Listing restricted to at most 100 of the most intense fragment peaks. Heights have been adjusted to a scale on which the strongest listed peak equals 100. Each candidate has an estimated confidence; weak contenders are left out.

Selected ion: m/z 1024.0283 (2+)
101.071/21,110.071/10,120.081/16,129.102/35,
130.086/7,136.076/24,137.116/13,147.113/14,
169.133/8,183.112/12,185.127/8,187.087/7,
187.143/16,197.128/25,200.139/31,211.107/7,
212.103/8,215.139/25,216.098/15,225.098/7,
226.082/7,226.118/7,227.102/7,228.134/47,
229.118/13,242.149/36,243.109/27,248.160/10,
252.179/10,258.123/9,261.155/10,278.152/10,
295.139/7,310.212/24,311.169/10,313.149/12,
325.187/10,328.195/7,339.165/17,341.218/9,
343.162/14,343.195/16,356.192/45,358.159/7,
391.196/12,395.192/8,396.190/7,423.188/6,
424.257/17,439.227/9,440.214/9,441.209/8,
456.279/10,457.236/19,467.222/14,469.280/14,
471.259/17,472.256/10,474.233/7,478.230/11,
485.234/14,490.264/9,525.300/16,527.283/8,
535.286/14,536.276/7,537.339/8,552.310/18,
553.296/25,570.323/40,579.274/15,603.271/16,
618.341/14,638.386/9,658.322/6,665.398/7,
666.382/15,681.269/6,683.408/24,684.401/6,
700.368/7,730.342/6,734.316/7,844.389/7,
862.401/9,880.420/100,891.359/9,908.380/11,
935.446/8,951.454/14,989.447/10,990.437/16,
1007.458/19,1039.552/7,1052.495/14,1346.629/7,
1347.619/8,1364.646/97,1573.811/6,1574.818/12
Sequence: ITLQNIPSQTAPGFTAEMK (0.99)
PTMs: none | Formula: C90H147N23O29S | Calculated monoisotopic mass: 2046.0456 Da | Explained intensity: 51% | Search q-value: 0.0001 | Source protein: Cytosolic carboxypeptidase 1 (AGTPBP1, Q9UPW5) | Protein positions: 537-555 | Measured neutral mass: 2046.042 Da | Residues whose order the peaks leave open: I1-T2, L3-Q4, P7-Q9, P12-F14, A16-E17
Interpreted peaks: 880.42: y8; 1364.65: y13; 356.19: int. LQN; 570.32: b5; 129.10: y1-H2O; 197.13: b2-H2O; 215.14: b2; 553.30: b5-NH3; 310.21: b3-H2O; 683.41: b6; 101.07: Imm-Q; 457.24: int. TLQN; 552.31: b5-H2O; 187.14: a2; 120.08: Imm-F; 343.20: int. TLQ; 603.27: int. PGFTAE; 579.27: y5; 666.38: b6-NH3; 147.11: y1; 1052.50: y10; 467.22: y9-H2O++; 951.45: y9; 485.23: int. PSQTA; 313.15: int. PSQ; 478.23: y4; 456.28: b4; 325.19: int. NIP; 278.15: y2; 862.40: y8-H2O; 1347.62: y13-NH3; 226.12: int. APG; 1346.63: y13-H2O; 130.09: y1-NH3; 474.23: int. PGFTA; 295.14: int. PSQ-H2O; 665.40: b6-H2O

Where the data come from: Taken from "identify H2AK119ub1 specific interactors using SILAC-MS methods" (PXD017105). Species: Homo sapiens. Sample conditions: strain: HEK293T; material: nuclear extract pull-down; extract: mononucleosome pull-down, in-gel digest; bait: H2AK119ub1 mononucleosome and unmodified H2A mononucleosome mixed. The protease here was trypsin. Mass spectrometer: Q Exactive. Fragmentation method: HCD.